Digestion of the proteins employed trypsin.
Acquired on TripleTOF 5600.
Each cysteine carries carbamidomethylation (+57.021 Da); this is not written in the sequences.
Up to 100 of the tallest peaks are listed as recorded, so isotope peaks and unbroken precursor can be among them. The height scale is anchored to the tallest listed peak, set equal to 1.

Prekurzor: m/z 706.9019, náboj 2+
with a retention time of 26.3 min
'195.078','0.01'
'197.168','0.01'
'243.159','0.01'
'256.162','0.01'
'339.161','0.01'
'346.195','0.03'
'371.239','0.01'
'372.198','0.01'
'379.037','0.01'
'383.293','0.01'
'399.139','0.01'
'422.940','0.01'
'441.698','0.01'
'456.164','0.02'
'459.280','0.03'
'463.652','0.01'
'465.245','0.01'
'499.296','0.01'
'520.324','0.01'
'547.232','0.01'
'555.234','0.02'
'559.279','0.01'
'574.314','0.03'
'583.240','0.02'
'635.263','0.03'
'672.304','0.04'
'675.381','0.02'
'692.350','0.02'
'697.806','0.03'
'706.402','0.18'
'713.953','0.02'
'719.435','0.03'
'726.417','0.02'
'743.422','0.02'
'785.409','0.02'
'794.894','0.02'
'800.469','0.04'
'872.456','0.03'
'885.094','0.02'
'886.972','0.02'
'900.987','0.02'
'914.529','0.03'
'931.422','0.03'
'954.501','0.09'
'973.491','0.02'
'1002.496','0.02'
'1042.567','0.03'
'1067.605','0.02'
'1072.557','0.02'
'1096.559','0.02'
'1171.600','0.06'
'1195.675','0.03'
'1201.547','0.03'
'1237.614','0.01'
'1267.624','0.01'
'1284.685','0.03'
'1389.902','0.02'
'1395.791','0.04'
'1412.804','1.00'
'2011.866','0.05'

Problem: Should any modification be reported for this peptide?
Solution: No, none.

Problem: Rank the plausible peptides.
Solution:
* KLEQNILDLQAK - 0.99

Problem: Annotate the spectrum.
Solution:
346.195 → y_3
371.239 → b_3
459.280 → y_4
499.296 → b_4
574.314 → y_5
726.417 → b_6
800.469 → y_7
914.529 → y_8
954.501 → b_8
1042.567 → y_9
1067.605 → b_9
1171.600 → y_10
1195.675 → b_10
1267.624 → y_11-NH3
1284.685 → y_11
1412.804 → precursor

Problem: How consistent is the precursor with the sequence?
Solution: The computed m/z is 706.9090; the error is therefore -10.1 ppm.

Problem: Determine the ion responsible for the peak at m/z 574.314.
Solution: m/z 574.314 is y_5: the last 5 residues (DLQAK), charge 1+.

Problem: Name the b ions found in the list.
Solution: b3, b4, b6, b8, b9 and b10.

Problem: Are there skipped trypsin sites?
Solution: 1 missed: after K1.